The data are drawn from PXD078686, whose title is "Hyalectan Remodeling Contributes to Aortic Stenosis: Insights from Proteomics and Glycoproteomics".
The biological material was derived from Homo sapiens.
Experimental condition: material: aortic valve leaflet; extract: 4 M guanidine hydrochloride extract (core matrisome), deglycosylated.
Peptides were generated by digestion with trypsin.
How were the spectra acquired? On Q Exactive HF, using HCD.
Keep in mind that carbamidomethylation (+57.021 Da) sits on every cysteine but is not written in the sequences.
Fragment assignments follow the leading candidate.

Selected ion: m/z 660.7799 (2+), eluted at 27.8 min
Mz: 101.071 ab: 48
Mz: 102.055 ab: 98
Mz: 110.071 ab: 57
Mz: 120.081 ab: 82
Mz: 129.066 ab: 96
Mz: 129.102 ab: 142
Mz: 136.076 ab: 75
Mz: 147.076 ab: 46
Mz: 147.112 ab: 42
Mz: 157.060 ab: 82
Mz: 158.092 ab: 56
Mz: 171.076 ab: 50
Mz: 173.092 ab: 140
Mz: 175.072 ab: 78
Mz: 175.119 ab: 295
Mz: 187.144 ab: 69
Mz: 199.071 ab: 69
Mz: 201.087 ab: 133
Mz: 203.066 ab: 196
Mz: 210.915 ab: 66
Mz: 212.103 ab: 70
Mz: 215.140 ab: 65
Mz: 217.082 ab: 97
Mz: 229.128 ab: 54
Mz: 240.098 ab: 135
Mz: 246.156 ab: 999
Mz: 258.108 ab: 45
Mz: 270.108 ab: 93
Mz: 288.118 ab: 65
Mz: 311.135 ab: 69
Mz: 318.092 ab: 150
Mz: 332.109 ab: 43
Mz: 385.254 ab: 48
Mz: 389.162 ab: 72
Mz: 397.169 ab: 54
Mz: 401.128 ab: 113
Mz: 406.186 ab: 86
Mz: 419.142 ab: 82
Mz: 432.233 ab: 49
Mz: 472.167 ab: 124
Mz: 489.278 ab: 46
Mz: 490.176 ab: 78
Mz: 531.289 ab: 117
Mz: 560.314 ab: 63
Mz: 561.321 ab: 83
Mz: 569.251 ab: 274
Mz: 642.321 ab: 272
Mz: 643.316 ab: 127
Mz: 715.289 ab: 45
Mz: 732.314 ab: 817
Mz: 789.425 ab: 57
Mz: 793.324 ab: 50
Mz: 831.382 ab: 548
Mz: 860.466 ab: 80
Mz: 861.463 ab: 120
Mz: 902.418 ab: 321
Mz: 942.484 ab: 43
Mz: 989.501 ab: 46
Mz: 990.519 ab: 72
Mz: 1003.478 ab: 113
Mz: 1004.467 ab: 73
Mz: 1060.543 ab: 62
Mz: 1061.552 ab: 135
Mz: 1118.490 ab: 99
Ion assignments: y1 (175.119), y2 (246.156), y3 (406.186), y4 (569.251), y5 (732.314), y6 (831.382), y7 (902.418), y9 (1118.490), b2 (203.066), b3 (318.092), b4 (419.142), b5 (490.176), y1-NH3 (158.092), y2-NH3 (229.128), y3-NH3 (389.162), y5-NH3 (715.289), b4-H2O (401.128), b5-H2O (472.167), a2 (175.072), int TA (173.092), int DT-H2O (199.071), int DT (217.082), int DTA-H2O (270.108), int DTA (288.118), int DDT (332.109), Y immonium (136.076)
Call: SDDTAVYYCAR
Confidence: very strong, 99%
Mass error: +0.0 ppm | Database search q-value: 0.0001 | Precursor neutral mass: 1319.545 Da